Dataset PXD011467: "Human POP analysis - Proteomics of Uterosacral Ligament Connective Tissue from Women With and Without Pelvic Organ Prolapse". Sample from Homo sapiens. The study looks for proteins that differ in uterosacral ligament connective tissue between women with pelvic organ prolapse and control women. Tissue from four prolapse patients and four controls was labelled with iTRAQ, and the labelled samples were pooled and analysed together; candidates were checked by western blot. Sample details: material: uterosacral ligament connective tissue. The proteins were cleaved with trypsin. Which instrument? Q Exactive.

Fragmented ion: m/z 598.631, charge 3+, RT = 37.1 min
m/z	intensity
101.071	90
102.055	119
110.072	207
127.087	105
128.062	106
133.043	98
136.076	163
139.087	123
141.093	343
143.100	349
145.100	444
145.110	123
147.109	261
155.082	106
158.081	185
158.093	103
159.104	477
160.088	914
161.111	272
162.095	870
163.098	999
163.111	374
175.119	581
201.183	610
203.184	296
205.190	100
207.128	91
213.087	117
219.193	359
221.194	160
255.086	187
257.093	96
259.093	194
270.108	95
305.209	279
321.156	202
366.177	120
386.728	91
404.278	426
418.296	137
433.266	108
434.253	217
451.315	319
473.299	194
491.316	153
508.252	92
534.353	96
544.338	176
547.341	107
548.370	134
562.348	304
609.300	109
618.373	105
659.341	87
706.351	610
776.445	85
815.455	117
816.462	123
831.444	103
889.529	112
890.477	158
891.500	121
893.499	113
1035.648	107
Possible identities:
- (itraq8)-VSAPDGPC(cam)PTGFER: 99%
PTMs: an iTRAQ 8-plex tag on the N-terminus and carbamidomethylation on C8
Backbone bonds with an ion: 8 of 13
Source protein: Latent-transforming growth factor beta-binding protein 4 (LTBP4, Q8N2S1)
Protein positions: 337-350
Ion assignments:
101.071	90	?
102.055	119	immonium E
110.072	207	?
127.087	105	?
128.062	106	?
133.043	98	immonium C(cam)
136.076	163	?
139.087	123	?
141.093	343	?
143.100	349	?
145.100	444	?
145.110	123	?
147.109	261	?
155.082	106	?
158.081	185	?
158.093	103	y1-NH3+
159.104	477	?
160.088	914	?
161.111	272	?
162.095	870	?
163.098	999	?
163.111	374	?
175.119	581	y1+
201.183	610	?
203.184	296	?
205.190	100	?
207.128	91	?
213.087	117	?
219.193	359	?
221.194	160	?
255.086	187	?
257.093	96	?
259.093	194	?
270.108	95	?
305.209	279	?
321.156	202	?
366.177	120	?
386.728	91	?
404.278	426	b1+
418.296	137	?
433.266	108	?
434.253	217	?
451.315	319	?
473.299	194	b2-H2O+
491.316	153	b2+
508.252	92	y4+
534.353	96	a3+
544.338	176	b3-H2O+
547.341	107	?
548.370	134	?
562.348	304	b3+
609.300	109	y5+
618.373	105	?
659.341	87	?
706.351	610	y6+
776.445	85	?
815.455	117	?
816.462	123	?
831.444	103	b6+
889.529	112	?
890.477	158	?
891.500	121	?
893.499	113	?
1035.648	107	?